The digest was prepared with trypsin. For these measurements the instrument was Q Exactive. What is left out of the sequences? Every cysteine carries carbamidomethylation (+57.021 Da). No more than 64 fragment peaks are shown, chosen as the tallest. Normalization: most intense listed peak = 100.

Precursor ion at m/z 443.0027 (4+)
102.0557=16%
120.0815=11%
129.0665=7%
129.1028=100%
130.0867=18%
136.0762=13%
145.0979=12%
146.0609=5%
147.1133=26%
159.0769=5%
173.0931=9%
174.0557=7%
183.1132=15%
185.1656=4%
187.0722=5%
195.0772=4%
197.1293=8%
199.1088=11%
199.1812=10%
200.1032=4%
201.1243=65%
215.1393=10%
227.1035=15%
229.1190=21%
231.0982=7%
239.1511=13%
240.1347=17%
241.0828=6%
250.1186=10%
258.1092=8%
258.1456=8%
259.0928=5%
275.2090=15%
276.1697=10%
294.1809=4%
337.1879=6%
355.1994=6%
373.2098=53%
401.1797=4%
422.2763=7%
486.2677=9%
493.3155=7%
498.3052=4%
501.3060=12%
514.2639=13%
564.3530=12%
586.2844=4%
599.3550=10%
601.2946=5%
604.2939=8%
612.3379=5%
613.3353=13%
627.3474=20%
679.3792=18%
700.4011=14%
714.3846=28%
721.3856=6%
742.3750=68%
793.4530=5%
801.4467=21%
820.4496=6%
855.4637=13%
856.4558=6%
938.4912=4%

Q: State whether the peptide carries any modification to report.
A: No, there is none to report.

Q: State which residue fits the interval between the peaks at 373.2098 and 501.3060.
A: Gap: 128.0962 | Match: lysine (K) | Residue mass: 128.0950

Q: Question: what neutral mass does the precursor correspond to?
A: 1767.982 Da, which is the difference m/z − 1.00728 multiplied by 4.

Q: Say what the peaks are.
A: 102.0557 imm(E) | 129.1028 y_1-H2O | 130.0867 y_1-NH3 | 147.1133 y_1 | 201.1243 a_2 | 229.1190 b_2 | 258.1456 y_2-H2O | 355.1994 y_3-H2O | 373.2098 y_3 | 401.1797 int. RDE | 498.3052 int. DLLR | 501.3060 y_4 | 514.2639 int. LRDE | 612.3379 y_5-NH3 | 700.4011 y_6 | 801.4467 y_7 | 855.4637 b_7

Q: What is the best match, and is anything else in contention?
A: IDLLRDEITAQKPEK
Confidence in the match: very strong

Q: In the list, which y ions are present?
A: y1, y3, y4, y6 and y7.

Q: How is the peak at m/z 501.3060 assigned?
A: At m/z 501.3060: y_4, corresponding to the last 4 residues (KPEK), charge 1+.

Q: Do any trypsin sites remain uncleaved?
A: Missed sites: 1, after R5.